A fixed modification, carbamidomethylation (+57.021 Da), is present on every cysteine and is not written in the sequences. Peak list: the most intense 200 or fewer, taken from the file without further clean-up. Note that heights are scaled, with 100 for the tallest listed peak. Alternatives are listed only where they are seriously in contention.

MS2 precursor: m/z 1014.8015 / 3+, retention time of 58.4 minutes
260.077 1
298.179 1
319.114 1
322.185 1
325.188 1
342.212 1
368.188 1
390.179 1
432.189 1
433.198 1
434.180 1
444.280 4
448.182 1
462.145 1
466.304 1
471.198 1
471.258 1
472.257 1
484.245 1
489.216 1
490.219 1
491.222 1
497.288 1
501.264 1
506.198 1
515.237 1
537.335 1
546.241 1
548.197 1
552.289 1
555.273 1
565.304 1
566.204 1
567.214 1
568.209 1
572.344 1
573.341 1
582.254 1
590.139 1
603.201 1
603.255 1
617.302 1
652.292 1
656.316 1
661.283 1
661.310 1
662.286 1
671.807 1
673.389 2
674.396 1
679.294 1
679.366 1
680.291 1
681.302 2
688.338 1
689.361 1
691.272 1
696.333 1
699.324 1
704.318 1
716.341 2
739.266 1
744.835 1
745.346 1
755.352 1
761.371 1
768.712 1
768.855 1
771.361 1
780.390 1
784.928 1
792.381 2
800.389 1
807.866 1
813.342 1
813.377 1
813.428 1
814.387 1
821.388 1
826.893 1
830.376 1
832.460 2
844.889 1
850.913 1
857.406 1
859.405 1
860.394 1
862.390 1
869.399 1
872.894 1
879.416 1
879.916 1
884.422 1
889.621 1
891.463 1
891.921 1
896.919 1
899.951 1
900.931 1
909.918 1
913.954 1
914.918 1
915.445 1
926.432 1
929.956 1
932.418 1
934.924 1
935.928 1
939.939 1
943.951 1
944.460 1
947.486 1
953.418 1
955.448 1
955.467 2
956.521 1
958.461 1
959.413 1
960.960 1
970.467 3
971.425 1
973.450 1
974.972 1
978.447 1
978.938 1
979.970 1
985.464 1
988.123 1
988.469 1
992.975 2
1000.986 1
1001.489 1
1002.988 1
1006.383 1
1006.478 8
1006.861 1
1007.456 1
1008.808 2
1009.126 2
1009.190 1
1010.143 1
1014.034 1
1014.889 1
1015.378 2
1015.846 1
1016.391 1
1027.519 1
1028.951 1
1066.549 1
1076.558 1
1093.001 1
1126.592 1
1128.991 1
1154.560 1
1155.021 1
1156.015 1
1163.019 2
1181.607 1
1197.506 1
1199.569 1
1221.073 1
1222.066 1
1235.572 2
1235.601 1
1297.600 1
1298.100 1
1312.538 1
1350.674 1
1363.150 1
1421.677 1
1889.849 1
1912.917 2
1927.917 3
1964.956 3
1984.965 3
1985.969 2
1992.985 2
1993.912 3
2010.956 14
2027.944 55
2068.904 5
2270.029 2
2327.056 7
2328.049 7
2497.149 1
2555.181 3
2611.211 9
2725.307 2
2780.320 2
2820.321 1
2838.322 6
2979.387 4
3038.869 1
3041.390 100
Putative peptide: GM[+15.9949]GGLGGGLGSLGGGDFTSTGHQTTQISSCTK (0.60)
Measured neutral mass: 3041.383 Da
Identified fragments: 390.179 -> y3-H2O+, 432.189 -> b5+, 471.198 -> b6-H2O+, 489.216 -> b6+, 490.219 -> b6+ isotope, 546.241 -> b7+, 582.254 -> y5+, 603.255 -> b8+, 716.341 -> b9+, 755.352 -> b10-H2O+, 860.394 -> b11+, 955.467 -> b12-H2O+, 978.447 -> y18++, 1008.808 -> precursor-H2O+++, 1009.126 -> precursor-NH3+++, 1155.021 -> y23-H2O++, 1297.600 -> y27-NH3++, 1298.100 -> y27-NH3++ isotope, 1889.849 -> b22+, 2270.029 -> y22+, 2327.056 -> y23+, 2328.049 -> y23+ isotope, 2497.149 -> y25+, 2611.211 -> y27+, 2820.321 -> y30-H2O+, 2838.322 -> y30+
Another precursor seems to contribute: SSDFELLCQDGTTQPVTK, charge 2, m/z 1013.47; its peaks: 444.280 -> y4+, 572.344 -> y5+, 673.389 -> y6+, 679.294 -> b6+, 792.381 -> b7+

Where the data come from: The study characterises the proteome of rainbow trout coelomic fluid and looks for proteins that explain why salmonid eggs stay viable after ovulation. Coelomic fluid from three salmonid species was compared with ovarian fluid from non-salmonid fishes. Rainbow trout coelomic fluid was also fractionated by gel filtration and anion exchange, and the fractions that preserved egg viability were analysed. Digest: trypsin. Spectra were acquired on timsTOF Pro.